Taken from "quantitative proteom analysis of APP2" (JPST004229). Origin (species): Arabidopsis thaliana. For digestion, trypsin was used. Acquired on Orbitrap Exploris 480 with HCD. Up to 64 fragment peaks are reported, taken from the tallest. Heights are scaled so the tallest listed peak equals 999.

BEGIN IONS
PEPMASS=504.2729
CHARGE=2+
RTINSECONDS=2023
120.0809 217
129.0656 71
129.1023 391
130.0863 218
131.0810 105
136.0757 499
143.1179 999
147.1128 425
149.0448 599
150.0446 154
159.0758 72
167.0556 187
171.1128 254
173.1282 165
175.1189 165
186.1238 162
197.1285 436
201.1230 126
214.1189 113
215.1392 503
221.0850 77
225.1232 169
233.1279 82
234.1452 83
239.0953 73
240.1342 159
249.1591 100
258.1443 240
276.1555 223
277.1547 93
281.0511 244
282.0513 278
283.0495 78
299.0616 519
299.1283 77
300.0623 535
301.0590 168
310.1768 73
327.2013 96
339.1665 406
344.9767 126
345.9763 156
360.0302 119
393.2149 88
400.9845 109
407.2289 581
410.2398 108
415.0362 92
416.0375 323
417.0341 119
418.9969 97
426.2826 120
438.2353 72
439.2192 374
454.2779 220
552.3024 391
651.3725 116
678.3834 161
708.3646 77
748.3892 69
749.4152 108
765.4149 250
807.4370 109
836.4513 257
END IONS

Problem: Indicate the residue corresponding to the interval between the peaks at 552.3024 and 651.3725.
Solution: The spacing comes out at 99.0701. That corresponds to valine (V), residue mass 99.0684.

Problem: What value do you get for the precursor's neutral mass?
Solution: The calculation (m/z − 1.00728) × 2 returns 1006.531 Da.

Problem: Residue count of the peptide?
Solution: Residue count: 8.

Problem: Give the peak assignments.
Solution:
y1-H2O: 129.1023
y1-NH3: 130.0863
Y immonium: 136.0757
y1: 147.1128
a2: 215.1392
b2-H2O: 225.1232
y2-H2O: 258.1443
y2: 276.1555
int LNV: 327.2013
b3-H2O: 339.1665
b4-H2O: 438.2353
y3: 439.2192
y4: 552.3024
y5: 651.3725
y6-NH3: 748.3892
y6: 765.4149

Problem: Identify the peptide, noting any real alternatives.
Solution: {"ELNVLYEK": "99%"}

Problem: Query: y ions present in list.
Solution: y1, y2, y3, y4, y5 and y6.

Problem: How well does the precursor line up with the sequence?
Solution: Calculation gives m/z 504.2740, hence an error of -2.2 ppm.

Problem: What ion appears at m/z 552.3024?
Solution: m/z: 552.3024 | Ion: y4 | Description: the last 4 residues (LYEK), charge 1+

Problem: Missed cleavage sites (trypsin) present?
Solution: None.